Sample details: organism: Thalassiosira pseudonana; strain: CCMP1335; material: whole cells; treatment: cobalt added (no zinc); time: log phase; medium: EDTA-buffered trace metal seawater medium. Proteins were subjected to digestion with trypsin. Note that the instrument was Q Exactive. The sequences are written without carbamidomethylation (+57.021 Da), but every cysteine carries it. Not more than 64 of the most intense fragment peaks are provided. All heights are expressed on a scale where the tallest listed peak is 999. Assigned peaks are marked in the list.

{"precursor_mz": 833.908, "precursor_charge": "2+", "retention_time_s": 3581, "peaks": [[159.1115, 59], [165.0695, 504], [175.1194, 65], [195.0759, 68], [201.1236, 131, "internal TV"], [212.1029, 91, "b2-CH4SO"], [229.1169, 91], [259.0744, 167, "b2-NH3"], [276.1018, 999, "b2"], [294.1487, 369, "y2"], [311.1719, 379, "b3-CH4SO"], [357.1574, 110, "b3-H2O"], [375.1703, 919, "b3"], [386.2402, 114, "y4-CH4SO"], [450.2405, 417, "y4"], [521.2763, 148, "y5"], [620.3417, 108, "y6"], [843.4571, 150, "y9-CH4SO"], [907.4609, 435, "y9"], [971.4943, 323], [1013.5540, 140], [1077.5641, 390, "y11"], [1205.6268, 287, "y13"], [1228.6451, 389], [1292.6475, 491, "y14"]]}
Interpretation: M[Oxidation]QVSGAGIGETVAGVM[Oxidation]K
ID confidence: 99%
Theoretical neutral mass: 1665.8066 Da; Intensity explained: 78%; Backbone bonds with an ion: 9 of 16; From protein: Mitochondrial carrier protein (THAPSDRAFT_21069, B8BSF4); Observed mass: 1665.801 Da; Residues whose order the peaks leave open: M1-Q2, G5-A6, G7-I8, G9-T11, G14-V15, M16-K17